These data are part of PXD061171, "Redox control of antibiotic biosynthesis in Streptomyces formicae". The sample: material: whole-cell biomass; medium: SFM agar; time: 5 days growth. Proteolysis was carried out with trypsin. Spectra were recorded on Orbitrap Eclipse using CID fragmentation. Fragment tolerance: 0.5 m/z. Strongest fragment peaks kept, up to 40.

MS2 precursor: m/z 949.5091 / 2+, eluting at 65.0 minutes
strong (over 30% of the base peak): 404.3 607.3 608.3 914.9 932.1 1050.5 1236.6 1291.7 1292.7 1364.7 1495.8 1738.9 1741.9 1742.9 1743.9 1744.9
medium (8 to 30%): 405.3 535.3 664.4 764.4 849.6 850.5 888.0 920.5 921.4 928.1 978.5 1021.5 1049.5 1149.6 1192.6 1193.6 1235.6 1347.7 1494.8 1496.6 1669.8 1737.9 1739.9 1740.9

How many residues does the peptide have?
Residue count: 15.

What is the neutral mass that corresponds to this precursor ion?
Mass (neutral) 1897.004 Da, computed as (m/z − 1.00728) × 2.

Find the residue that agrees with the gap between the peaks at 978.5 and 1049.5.
gap=71.0; residue=alanine (A); residue mass=71.0

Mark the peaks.
m/z 607.3: y5
m/z 978.5: y9
m/z 1049.5: y10
m/z 1235.6: y12
m/z 1494.8: y14
m/z 404.3: b1
m/z 535.3: b2
m/z 849.6: b5
m/z 920.5: b6
m/z 1021.5: b7
m/z 1192.6: b9
m/z 1291.7: b10

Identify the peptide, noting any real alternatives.
[TMTpro]-VMQSVATNGVPATYR
How sure: almost certain

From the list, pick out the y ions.
y5, y9, y10, y12 and y14.

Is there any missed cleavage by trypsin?
The peptide contains none.